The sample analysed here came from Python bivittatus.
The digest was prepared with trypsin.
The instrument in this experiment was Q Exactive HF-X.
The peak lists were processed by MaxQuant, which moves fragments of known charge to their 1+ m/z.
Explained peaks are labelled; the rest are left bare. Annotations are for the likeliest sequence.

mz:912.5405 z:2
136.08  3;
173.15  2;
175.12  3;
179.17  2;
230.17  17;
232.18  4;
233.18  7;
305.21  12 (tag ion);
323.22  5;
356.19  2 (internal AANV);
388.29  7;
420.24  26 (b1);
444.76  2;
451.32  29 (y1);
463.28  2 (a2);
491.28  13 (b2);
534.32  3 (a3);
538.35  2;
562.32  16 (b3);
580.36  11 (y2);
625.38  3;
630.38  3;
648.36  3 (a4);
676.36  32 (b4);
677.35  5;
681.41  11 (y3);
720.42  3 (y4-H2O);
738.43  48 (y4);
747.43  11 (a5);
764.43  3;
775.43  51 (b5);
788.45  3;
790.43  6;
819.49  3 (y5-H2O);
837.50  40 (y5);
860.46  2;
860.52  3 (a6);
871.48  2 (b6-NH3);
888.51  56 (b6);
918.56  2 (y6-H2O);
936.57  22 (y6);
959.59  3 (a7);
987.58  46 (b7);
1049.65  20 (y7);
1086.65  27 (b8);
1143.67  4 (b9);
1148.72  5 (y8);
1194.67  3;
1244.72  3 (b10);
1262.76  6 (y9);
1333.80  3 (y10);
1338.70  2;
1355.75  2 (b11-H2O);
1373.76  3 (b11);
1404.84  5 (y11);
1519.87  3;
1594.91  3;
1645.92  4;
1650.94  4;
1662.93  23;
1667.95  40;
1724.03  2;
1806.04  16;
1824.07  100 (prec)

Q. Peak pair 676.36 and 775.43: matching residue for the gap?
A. Difference 99.07, in line with valine (V) (residue mass 99.07).

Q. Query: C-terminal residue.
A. That is lysine (K).

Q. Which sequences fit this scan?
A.
  [TMTpro]-DAANVLVVGTEK[TMTpro]: 0.99

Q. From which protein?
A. Required for meiotic nuclear division protein 1 homolog isoform X1 (RMND1, A0A9F2WAB0), residues 220 to 231.